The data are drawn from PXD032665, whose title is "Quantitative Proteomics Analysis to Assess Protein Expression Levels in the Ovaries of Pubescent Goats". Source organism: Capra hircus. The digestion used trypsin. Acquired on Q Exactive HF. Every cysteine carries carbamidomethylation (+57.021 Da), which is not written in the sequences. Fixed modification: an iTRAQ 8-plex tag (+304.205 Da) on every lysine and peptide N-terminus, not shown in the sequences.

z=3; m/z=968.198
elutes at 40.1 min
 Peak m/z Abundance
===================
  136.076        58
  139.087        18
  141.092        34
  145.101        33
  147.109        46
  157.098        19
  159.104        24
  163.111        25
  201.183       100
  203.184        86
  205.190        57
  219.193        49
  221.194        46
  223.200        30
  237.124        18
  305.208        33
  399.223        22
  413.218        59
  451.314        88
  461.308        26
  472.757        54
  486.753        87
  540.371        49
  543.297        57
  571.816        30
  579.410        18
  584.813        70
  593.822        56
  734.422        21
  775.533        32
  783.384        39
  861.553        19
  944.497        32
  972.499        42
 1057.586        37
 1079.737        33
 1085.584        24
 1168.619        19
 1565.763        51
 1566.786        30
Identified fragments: 451.314 [y1], 486.753 [b5++], 584.813 [b7-H2O++], 413.218 [b4++], 136.076 [imm. Y], 543.297 [b6++], 593.822 [b7++], 1565.763 [b10], 540.371 [y4++], 972.499 [b5], 783.384 [b10++], 1057.586 [a6], 1079.737 [y4], 461.308 [b1], 1085.584 [b6], 1168.619 [b7-H2O]
Best hit: RGFCFITYTDEEPVKK
P(correct): 99%
Modified residues: only the fixed ones
Calculated mass: 2901.5827 Da
Intensity explained: 48%
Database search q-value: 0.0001
Taxon: Capra hircus
Order not shown by the fragments: G2-C4, Y8-D10, P13-K15